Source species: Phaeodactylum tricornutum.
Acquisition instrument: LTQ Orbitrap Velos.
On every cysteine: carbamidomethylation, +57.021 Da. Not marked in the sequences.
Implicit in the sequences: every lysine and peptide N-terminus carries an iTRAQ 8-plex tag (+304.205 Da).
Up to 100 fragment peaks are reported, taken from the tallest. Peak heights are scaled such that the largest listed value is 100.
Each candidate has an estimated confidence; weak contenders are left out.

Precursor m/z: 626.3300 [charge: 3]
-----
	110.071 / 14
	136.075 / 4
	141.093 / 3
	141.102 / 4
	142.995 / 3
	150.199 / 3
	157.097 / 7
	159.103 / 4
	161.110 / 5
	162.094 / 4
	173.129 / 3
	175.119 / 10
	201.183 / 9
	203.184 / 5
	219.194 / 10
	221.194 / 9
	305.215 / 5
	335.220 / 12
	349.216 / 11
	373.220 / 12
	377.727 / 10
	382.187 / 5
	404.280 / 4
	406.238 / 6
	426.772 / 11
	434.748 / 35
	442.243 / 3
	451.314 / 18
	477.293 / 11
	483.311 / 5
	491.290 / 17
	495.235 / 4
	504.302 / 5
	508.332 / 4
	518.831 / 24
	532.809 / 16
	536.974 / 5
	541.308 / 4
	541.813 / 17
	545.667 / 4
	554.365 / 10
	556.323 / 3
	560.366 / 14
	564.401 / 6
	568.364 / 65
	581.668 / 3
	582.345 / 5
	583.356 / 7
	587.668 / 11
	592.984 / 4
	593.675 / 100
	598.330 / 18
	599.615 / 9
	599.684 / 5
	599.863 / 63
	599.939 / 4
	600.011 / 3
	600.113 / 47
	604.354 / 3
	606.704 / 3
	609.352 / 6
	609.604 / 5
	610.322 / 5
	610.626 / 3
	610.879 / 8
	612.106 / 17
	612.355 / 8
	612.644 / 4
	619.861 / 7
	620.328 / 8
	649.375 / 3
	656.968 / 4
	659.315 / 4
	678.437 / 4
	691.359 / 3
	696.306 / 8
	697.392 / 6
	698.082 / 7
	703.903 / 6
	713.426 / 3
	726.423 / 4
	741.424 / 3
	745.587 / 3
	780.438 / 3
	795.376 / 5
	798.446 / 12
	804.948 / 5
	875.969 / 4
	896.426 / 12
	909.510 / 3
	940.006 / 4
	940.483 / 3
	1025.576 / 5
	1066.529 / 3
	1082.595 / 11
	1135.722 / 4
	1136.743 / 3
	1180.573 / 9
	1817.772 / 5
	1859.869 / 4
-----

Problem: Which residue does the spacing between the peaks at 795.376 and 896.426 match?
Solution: Taking the difference yields 101.050, in agreement with threonine (T), residue mass 101.048.

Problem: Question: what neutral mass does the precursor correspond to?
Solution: 1875.968 Da. Working: subtract the proton mass 1.00728 from the m/z, then multiply by 3.

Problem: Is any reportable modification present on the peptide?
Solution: Yes. Reportable: phosphorylation on S13.

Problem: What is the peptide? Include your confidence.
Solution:
1. VVGHGGGITVGVS[Phospho]PTR, probability 0.98

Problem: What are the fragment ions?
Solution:
ion	m/z
prec-H3PO4+++	593.675
b7++	434.748
y6-H3PO4	598.330
b8++	491.290
b9++	541.813
b9-H2O++	532.809
immonium H	110.071
b3	560.366
y8-H3PO4	798.446
y8	896.426
y3	373.220
b4++	349.216
b5++	377.727
y1	175.119
y12	1180.573
y6	696.306
prec-H2O+++	620.328
b11++	619.861
internal VG	157.097
b6++	406.238
y7-H3PO4	697.392
b13-H3PO4++	703.903
y11-H3PO4	1025.576
y7	795.376
whole tag	305.215
b10-H2O++	582.345
y13-H3PO4++	610.322
b1	404.280
y5-H3PO4	541.308
y13++	659.315
y10	1066.529
y4-H3PO4	442.243

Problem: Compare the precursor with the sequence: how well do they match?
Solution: Taking 626.3364 as the calculated m/z, the error equals -10.3 ppm.

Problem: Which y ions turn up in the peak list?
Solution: y1, y3, y6, y7, y8, y10, y12 and y13.

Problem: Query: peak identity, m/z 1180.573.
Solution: What appears at m/z 1180.573 is y12, namely the last 12 residues (GGGITVGVSPTR), charge 1+.

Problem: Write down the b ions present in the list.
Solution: b1, b3, b4, b5, b6, b7, b8, b9 and b11.